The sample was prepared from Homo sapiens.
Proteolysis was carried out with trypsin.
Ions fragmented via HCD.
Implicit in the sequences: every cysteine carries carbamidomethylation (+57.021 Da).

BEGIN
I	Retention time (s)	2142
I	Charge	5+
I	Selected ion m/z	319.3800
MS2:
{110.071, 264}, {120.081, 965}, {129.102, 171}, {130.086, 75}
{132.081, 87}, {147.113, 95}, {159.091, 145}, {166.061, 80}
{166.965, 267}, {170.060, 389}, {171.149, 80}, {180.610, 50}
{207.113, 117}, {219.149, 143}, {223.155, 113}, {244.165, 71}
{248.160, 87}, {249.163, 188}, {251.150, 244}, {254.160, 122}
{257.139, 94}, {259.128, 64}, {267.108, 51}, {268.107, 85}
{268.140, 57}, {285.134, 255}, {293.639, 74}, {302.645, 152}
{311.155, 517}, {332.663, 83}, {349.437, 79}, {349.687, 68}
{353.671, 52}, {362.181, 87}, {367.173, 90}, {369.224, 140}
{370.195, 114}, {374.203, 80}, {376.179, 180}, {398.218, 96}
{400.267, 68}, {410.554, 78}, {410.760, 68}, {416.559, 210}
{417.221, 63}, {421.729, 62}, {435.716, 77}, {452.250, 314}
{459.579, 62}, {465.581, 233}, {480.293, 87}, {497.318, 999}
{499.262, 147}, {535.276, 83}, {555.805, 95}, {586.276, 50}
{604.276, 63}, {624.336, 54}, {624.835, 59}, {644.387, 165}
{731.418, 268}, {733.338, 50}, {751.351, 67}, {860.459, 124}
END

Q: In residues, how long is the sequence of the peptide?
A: It has 13 residues.

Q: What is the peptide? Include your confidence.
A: {"VVFHLHESFPRPK": "confident"}

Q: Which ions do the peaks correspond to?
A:
imm. H 110.071
imm. F 120.081
y1-H2O 129.102
y1-NH3 130.086
y1 147.113
a2 171.149
int. HL-CO 223.155
y2 244.165
y4++ 249.163
int. HL 251.150
int. PR 254.160
int. FH-CO 257.139
int. HE 267.108
int. FH 285.134
int. FHL 398.218
y3 400.267
y10+++ 416.559
y7-H2O++ 421.729
y11+++ 465.581
y4-NH3 480.293
y4 497.318
y8++ 499.262
int. FHLH 535.276
y9++ 555.805
y10++ 624.336
y10++ 13C 624.835
y5 644.387
y6 731.418
y7 860.459

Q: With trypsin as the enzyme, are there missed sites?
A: It has none.

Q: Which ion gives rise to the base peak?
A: The peak at m/z 497.318 comes from y4, that is, the last 4 residues (PRPK), charge 1+.